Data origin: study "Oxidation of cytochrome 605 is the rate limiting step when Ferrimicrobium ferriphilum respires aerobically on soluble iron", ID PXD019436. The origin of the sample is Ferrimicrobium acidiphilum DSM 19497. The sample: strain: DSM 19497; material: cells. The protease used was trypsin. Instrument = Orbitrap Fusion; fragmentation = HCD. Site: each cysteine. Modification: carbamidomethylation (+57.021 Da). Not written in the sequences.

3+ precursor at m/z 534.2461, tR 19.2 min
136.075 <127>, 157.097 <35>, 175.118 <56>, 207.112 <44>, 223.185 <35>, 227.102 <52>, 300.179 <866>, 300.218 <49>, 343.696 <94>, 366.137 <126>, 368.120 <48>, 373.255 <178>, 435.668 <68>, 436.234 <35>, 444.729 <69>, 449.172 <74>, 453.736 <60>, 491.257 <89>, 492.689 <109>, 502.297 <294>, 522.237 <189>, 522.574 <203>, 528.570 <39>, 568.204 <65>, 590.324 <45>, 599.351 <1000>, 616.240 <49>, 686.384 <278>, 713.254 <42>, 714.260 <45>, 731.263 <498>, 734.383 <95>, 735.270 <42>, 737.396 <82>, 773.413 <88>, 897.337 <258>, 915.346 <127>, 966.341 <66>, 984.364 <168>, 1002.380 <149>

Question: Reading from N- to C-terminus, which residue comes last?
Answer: R, arginine.

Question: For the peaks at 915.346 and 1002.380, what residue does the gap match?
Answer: They sit 87.034 apart, and that matches serine (S) (residue mass 87.032).

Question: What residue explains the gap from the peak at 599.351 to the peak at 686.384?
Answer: Observed difference: 87.033. Matching residue: serine (S). Residue mass: 87.032.

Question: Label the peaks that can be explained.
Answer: {"y1": 175.118, "y3": 373.255, "y4": 502.297, "y5": 599.351, "y5(2+)": 300.179, "y6": 686.384, "y6(2+)": 343.696, "y7": 773.413, "b5": 616.240, "b6": 731.263, "b6(2+)": 366.137, "b8": 915.346, "b9": 1002.380, "b6-H2O": 713.254, "b8-H2O": 897.337, "b8-H2O(2+)": 449.172, "b9-H2O": 984.364, "b9-H2O(2+)": 492.689, "a2": 207.112, "precursor-NH3(3+)": 528.570, "int. PE": 227.102, "int. HDD": 368.120, "Imm-Y": 136.075}

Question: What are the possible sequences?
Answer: YAEHDDPSSPEVVR
P(correct): 99%

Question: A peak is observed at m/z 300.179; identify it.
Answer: m/z 300.179 corresponds to y5(2+), i.e. the last 5 residues (PEVVR), charge 2+.

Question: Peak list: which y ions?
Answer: y1, y3, y4, y5, y6 and y7.

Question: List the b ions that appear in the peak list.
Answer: b5, b6, b8 and b9.